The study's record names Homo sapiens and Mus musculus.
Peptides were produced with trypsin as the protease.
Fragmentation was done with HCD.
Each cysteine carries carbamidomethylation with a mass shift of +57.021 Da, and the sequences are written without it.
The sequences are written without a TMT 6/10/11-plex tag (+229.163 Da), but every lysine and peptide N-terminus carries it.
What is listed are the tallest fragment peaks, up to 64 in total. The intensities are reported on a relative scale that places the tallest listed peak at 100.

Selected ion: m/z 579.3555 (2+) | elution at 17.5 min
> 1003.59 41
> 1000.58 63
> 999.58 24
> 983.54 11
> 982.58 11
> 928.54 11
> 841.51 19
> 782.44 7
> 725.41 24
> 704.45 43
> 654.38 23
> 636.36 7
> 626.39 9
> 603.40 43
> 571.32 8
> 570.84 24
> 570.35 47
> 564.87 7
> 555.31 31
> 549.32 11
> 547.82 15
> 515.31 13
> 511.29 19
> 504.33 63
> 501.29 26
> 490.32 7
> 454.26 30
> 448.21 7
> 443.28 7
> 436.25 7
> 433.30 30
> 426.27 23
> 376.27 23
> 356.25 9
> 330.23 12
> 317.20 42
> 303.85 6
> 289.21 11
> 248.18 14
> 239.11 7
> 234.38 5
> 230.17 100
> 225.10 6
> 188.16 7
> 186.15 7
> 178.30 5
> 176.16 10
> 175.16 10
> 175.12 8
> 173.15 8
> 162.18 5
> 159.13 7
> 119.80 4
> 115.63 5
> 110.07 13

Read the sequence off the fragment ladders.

The uncharged mass of the precursor at m/z 579.3555 (2+) is 1156.696 Da.

The y series is read from the C-terminus and starts from water plus a proton (19.018):
y1 376.27: +357.25 = K(+229.16)
y2 433.30: +57.03 = G
y3 504.33: +71.03 = A
y4 603.40: +99.07 = V
y5 704.45: +101.05 = T
y6 841.51: +137.06 = H
Final y -> MH+: 316.19 = S with the terminal +229.16

The b ions, taken from the N-terminus, build up from a proton (1.007):
b1 317.20: +316.19 = S with the terminal +229.16
b2 454.26: +137.06 = H
b3 555.31: +101.05 = T
b4 654.38: +99.07 = V
b5 725.41: +71.03 = A
b6 782.44: +57.03 = G
End of the b ladder to MH+ - H2O: 357.25 = K(+229.16)

Spectrum assigned to SHTVAGK (calc. 1156.697 Da).

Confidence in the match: 0.99
Fragment ions: 110.07 immonium H, 230.17 intact tag, 239.11 int. HT, 289.21 a1, 317.20 b1, 376.27 y1, 426.27 a2, 433.30 y2, 436.25 b2-H2O, 454.26 b2, 504.33 y3, 555.31 b3, 570.35 precursor-H2O++, 570.84 precursor-NH3++, 603.40 y4, 654.38 b4, 704.45 y5, 725.41 b5, 782.44 b6, 841.51 y6